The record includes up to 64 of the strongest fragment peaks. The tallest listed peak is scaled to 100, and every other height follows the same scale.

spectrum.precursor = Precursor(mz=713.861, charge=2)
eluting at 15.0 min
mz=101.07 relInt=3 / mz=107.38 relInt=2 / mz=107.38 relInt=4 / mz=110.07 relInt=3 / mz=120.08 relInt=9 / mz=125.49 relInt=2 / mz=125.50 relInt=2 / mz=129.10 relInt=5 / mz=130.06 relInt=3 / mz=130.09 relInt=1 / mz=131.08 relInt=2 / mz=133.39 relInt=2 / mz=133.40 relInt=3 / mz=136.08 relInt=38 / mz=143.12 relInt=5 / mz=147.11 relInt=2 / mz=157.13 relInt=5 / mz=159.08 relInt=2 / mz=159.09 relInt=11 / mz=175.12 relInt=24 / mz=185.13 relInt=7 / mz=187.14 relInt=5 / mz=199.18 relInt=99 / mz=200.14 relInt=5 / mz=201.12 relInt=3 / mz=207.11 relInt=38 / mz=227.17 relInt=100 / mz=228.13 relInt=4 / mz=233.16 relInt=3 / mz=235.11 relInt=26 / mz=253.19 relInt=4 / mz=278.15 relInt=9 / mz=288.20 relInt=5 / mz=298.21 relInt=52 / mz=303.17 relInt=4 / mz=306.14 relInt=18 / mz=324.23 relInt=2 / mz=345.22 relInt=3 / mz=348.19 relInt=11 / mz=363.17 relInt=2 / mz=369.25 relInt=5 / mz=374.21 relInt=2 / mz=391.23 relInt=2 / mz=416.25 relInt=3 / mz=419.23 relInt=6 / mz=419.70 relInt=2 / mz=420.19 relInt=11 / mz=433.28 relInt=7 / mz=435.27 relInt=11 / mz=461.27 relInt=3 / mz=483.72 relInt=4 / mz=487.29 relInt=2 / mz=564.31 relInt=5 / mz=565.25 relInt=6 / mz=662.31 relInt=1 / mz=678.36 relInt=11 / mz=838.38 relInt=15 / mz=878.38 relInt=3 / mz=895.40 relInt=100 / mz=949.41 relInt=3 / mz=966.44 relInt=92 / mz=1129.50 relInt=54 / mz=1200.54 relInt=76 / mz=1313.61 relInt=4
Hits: {"LLAYAGC[Carbamidomethyl]NEFIR": "99%"}
Theoretical neutral mass: 1425.7075 Da | Explained intensity: 87% | Bonds covered: 10 of 11 | Protein match: CYFIP-related Rac1 interactor homolog (cyri, Q8T2H0) | Location: 51-62 | Neutral mass: 1425.707 Da | Residues whose order the peaks leave open: none
Fragment assignments: 175.12 is y1, 288.20 is y2, 435.27 is y3, 564.31 is y4, 678.36 is y5, 838.38 is y6, 419.70 is y6++, 895.40 is y7, 966.44 is y8, 483.72 is y8++, 1129.50 is y9, 565.25 is y9++, 1200.54 is y10, 227.17 is b2, 298.21 is b3, 461.27 is b4, 878.38 is y7-NH3, 949.41 is y8-NH3, 199.18 is a2, 433.28 is a4, 157.13 is internal LA-CO, 185.13 is internal LA, 207.11 is internal AY-CO, 235.11 is internal AY, 306.14 is internal AYA, 348.19 is internal LAY, 363.17 is internal AYAG, 419.23 is internal LAYA, 120.08 is imm(F), 136.08 is imm(Y)

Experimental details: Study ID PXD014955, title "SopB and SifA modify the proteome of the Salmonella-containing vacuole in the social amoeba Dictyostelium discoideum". The study covers Dictyostelium discoideum and Salmonella enterica subsp. enterica serovar Typhimurium str. 14028S. Vacuole-enriched fractions run on NuPAGE 4-12% gel, each lane cut into 10 slices, reduced, alkylated, in-gel trypsin digestion, C18 desalting; nano-LC (EASY-nLC 1000, 15 cm C18, 30 min gradient) on Q Exactive Plus, DDA top-10 HCD. Conditions of this sample: fraction: gel slice 7. Cleavage enzyme: trypsin. Fragmented using HCD.